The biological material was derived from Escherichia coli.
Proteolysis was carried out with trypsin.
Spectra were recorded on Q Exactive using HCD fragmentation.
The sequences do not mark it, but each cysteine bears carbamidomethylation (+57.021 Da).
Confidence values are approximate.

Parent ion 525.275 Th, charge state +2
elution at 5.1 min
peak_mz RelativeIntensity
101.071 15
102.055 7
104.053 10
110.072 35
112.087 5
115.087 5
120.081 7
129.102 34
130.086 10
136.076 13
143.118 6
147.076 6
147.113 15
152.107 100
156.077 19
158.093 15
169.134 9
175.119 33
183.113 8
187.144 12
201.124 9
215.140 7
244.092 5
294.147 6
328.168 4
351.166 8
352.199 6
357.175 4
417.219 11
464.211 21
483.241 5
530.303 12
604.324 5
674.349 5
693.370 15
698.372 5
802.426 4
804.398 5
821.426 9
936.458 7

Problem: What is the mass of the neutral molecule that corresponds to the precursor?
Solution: Applying (m/z − 1.00728) × 2 yields 1048.535 Da.

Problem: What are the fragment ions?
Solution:
y1	175.119
y3	417.219
y4	530.303
y5	693.370
y6	821.426
y7	936.458
b3	357.175
y1-NH3	158.093
y6-NH3	804.398
a2	201.124
imm(Q)	101.071
imm(R-NH3)	112.087
imm(Y)	136.076

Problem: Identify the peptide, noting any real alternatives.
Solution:
1. LDQYIQNR: 90%

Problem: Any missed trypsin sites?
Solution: None.

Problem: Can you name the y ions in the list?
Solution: y1, y3, y4, y5, y6 and y7.

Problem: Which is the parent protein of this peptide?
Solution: L-threonine dehydratase catabolic TdcB (tdcB, P0AGF8), residues 297 to 304.

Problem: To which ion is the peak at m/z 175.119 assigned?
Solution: The ion at m/z 175.119 is y1, corresponding to the last residue (R), charge 1+.